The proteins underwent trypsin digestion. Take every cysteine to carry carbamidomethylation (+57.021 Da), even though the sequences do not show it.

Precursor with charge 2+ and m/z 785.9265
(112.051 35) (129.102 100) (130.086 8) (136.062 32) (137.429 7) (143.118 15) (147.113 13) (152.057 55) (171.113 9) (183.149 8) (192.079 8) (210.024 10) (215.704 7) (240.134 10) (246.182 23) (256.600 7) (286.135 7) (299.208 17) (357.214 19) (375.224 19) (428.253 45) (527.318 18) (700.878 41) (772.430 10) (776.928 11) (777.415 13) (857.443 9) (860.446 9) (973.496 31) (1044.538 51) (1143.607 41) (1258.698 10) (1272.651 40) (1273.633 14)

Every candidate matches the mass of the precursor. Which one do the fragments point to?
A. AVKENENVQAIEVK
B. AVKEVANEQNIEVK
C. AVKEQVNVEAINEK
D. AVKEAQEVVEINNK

B, sequence AVKEVANEQNIEVK. Count of matched b and y ions: 9 for A, 12 for B, 7 for C and 7 for D.

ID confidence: high, 99%
What each peak is:
- 129.102: y1-H2O
- 130.086: y1-NH3
- 143.118: a2
- 147.113: y1
- 171.113: b2
- 246.182: y2
- 299.208: b3
- 357.214: y3-H2O
- 375.224: y3
- 428.253: b4
- 527.318: b5
- 700.878: y12²⁺
- 776.928: parent-H2O²⁺
- 777.415: parent-NH3²⁺
- 973.496: y8
- 1044.538: y9
- 1143.607: y10
- 1272.651: y11